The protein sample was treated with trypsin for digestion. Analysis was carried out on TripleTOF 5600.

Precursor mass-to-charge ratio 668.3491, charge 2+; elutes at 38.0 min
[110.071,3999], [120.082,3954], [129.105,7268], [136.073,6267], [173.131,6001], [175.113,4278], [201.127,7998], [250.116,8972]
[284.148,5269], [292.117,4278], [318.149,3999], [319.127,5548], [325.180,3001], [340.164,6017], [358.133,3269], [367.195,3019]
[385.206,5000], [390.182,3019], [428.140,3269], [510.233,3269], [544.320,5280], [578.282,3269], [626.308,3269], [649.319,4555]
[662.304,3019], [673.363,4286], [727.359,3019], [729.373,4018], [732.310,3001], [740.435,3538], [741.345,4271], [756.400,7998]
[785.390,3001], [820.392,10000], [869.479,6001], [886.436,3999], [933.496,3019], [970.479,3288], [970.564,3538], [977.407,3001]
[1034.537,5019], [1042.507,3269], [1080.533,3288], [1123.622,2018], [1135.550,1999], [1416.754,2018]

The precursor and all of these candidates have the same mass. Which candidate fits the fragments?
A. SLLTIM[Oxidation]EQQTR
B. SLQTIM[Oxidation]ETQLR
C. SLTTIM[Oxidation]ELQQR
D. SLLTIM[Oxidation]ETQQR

Option C, SLTTIM[Oxidation]ELQQR.

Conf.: 0.99
Identified fragments: 173.13 [a2] | 201.13 [b2] | 385.21 [b4-H2O] | 544.32 [y4] | 673.36 [y5] | 756.40 [y6-CH4SO] | 820.39 [y6] | 933.50 [y7] | 1034.54 [y8]